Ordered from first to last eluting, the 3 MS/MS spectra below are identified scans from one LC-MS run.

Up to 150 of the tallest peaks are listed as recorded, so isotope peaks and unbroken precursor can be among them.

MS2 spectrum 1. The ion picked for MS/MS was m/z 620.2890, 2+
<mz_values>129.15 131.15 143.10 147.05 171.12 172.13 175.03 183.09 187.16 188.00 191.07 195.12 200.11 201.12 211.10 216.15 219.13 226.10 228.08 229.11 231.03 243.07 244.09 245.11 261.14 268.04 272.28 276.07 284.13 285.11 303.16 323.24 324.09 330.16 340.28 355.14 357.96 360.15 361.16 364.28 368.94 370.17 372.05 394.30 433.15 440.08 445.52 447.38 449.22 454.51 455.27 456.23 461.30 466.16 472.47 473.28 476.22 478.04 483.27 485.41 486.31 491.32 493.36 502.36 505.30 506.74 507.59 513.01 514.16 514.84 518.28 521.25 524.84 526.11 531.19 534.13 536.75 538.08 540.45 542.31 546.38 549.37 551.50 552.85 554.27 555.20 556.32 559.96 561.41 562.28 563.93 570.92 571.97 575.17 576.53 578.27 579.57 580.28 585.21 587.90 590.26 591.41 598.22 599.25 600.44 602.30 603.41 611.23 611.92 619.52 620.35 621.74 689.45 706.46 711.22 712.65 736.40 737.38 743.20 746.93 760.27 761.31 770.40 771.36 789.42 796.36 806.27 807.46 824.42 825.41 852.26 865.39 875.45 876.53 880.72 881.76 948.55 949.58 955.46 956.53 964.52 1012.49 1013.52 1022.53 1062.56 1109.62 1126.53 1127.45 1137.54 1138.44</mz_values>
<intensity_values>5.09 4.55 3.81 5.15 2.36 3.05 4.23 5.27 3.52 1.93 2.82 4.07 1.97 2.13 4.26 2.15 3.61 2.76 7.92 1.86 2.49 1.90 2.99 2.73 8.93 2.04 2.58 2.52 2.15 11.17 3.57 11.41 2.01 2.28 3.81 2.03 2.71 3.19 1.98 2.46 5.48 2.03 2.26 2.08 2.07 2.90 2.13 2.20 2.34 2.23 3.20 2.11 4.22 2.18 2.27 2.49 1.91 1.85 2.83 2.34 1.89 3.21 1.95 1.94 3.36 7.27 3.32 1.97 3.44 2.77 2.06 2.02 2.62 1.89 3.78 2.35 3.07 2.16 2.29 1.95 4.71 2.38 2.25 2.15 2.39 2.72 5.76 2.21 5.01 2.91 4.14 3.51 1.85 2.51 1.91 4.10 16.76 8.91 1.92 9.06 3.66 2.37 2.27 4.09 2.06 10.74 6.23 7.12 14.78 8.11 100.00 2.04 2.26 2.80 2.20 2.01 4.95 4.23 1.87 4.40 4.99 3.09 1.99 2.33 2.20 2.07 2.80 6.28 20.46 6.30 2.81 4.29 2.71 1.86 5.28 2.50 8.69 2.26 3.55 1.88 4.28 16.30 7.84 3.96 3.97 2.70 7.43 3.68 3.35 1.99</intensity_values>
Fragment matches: y1-H2O+ 129.15 | y1+ 147.05 | a2+ 200.11 | b2-NH3+ 211.10 | b2+ 228.08 | y2+ 261.14 | b3+ 285.11 | y3+ 360.15 | y4+ 461.30 | y9++ 506.74 | y5+ 590.26 | precursor-H2O++ 611.23 | y7+ 824.42 | y7+ isotope 825.41 | y8+ 955.46 | y8+ isotope 956.53 | y9+ 1012.49 | y9+ isotope 1013.52 | y10+ 1126.53 | y10+ isotope 1127.45
Top hit: INGMSM(+15.99)ETVNK (0.99)

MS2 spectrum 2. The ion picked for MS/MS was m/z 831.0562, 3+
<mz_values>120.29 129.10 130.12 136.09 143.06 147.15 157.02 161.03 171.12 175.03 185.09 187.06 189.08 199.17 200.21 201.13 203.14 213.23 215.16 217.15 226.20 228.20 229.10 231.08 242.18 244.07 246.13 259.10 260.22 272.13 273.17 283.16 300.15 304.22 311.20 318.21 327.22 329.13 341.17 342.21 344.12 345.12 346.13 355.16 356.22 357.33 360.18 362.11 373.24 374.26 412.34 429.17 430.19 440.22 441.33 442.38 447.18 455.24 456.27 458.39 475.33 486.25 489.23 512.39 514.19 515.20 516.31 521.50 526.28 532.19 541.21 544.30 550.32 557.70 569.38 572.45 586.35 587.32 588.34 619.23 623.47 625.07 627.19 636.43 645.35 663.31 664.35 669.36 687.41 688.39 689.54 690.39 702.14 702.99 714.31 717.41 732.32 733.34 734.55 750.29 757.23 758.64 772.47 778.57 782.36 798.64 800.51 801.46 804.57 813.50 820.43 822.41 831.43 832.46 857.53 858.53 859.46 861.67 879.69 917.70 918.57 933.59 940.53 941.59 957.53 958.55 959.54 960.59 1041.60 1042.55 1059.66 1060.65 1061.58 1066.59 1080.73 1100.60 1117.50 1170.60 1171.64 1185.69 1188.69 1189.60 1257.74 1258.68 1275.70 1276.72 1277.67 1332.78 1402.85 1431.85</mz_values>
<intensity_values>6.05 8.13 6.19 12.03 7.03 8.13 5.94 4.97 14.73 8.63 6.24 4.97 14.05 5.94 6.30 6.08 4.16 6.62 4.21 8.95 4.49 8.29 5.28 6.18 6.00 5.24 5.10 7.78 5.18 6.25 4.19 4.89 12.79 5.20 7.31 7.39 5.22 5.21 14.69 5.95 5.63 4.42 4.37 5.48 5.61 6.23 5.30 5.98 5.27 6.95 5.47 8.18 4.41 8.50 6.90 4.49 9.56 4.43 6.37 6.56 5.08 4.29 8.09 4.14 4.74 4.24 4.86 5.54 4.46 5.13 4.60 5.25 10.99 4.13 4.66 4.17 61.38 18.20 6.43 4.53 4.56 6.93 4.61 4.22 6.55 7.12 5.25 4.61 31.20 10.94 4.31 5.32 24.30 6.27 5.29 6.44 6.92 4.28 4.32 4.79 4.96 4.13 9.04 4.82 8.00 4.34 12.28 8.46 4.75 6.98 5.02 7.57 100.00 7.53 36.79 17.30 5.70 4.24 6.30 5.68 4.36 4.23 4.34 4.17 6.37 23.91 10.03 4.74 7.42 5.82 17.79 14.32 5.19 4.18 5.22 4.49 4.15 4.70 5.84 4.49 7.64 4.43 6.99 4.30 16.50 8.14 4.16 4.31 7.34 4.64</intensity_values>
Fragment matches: immonium Y 136.09 | y1+ 147.15 | b2-H2O+ 171.12 | b2+ 189.08 | y2-H2O+ 228.20 | y2+ 246.13 | b3-H2O+ 300.15 | b3+ 318.21 | y3+ 374.26 | b4-H2O+ 429.17 | b4+ 447.18 | y4+ 489.23 | b5-H2O+ 532.19 | b5+ 550.32 | y5-NH3+ 569.38 | y5+ 586.35 | y5+ isotope 587.32 | b6-H2O+ 645.35 | b6+ 663.31 | y6-H2O+ 669.36 | y6+ 687.41 | y6+ isotope 688.39 | b7-H2O+ 732.32 | b7-H2O+ isotope 733.34 | b7+ 750.29 | y7+ 800.51 | y8+ 857.53 | y8+ isotope 858.53 | y9-H2O+ 940.53 | y9+ 958.55 | y9+ isotope 959.54 | y10-H2O+ 1041.60 | y10+ 1059.66 | y10+ isotope 1060.65 | b10+ 1117.50 | y11-H2O+ 1170.60 | y11+ 1188.69 | y11+ isotope 1189.60 | y12+ 1275.70 | y12+ isotope 1276.72 | y14+ 1431.85
Top hit: STEECLSYFGVSETTGLTPDQVK (0.99)

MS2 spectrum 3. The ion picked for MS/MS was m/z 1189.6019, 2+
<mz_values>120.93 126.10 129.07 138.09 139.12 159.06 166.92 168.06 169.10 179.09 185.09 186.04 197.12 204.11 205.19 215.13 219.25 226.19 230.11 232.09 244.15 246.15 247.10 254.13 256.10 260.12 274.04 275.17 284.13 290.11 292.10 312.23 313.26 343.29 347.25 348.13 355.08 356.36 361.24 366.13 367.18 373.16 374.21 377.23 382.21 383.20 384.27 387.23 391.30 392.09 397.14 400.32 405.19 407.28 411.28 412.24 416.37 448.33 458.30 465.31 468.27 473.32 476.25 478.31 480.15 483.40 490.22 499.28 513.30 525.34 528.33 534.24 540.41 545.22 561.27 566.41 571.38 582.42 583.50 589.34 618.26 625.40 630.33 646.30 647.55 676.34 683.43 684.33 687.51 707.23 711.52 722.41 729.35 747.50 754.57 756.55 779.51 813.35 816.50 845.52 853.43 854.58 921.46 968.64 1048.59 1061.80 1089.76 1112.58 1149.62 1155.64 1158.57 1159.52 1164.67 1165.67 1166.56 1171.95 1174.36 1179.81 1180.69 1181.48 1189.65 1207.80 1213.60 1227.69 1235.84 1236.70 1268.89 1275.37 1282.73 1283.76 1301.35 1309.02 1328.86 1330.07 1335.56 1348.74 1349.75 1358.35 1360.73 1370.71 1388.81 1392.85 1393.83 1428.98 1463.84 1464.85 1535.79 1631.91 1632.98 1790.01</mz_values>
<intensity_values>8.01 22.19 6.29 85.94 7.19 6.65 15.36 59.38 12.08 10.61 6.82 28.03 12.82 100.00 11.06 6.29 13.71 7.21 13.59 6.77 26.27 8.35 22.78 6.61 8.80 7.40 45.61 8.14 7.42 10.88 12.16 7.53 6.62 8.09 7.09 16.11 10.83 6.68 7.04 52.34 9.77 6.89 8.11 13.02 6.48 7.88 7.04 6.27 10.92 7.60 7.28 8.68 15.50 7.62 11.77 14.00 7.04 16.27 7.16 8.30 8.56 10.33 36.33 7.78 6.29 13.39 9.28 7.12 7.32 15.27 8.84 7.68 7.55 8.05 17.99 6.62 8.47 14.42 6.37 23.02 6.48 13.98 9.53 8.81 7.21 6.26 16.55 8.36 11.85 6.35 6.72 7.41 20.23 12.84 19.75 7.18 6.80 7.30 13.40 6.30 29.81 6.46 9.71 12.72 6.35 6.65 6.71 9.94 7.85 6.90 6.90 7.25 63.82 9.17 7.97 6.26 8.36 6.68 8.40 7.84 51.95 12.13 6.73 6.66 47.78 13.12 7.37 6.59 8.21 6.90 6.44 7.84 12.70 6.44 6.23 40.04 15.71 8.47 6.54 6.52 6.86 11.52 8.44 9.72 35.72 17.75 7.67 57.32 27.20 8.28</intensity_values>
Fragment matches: y1-H2O+ 129.07 | a2+ 219.25 | y2-H2O+ 226.19 | y2+ 244.15 | b2+ 247.10 | b3+ 348.13 | y3-NH3+ 374.21 | a4+ 377.23 | b4-H2O+ 387.23 | y3+ 391.30 | b4+ 405.19 | a5+ 448.33 | b5-H2O+ 458.30 | b5+ 476.25 | y4+ 478.31 | a6+ 561.27 | b6-H2O+ 571.38 | b6+ 589.34 | y5+ 625.40 | b7+ 646.30 | b8-H2O+ 729.35 | b8+ 747.50 | a9+ or y15++ 816.50 | y7+ 853.43 | y7+ isotope 854.58 | y8+ 968.64 | y10+ 1164.67 | y10+ isotope 1165.67 | precursor-H2O++ 1180.69 | y11+ 1235.84 | y11+ isotope 1236.70 | y12+ 1348.74 | y12+ isotope 1349.75 | b15-H2O+ 1392.85 | b15-H2O+ isotope 1393.83 | y13+ 1463.84 | y13+ isotope 1464.85 | y15+ 1631.91 | y15+ isotope 1632.98 | y17+ 1790.01
Top hit: M(+15.99)VTGALGTPADLAPVDVEFSFPK (0.99)

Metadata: The analysed material came from Mus musculus. The sample: strain: C57BL/6J; material: sciatic nerve myelin fraction (pooled nerves); extract: myelin isolated by sucrose gradient ultracentrifugation. The peptides come from proteins digested with trypsin. The instrument in this experiment was Orbitrap Fusion Lumos; ions were fragmented by HCD. Fragment masses are of low resolution, good to about 0.5 m/z.